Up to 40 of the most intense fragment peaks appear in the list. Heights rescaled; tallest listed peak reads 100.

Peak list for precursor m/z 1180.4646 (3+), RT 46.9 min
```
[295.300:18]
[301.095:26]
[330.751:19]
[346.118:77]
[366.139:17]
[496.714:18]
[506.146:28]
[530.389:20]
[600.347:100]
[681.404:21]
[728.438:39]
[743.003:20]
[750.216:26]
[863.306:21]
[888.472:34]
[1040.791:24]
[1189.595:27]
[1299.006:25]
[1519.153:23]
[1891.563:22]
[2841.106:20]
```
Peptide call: [+57.0215]-C[+57.0215]QC[+57.0215]DELC[+57.0215]SYYQSC[+57.0215]C[+57.0215]TDYTAEC[+57.0215]KPQVTR (0.40)
Explained peaks: 346.118 (b2), 506.146 (b3), 600.347 (y5), 728.438 (y6), 750.216 (b5), 863.306 (b6), 888.472 (y7), 1189.595 (y10)

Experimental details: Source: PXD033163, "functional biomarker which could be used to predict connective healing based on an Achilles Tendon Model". Organism(s): Homo sapiens. Pulverized tendon solubilized in urea/NaCl/ProteaseMAX with bead disruption, reduced, alkylated, trypsin digested overnight, C18 cleanup; C18 EASY-spray nanoLC on Ultimate 3000 with Q Exactive HF, data-dependent HCD; label-free quantification. The digesting enzyme was trypsin. The fragments were produced by HCD.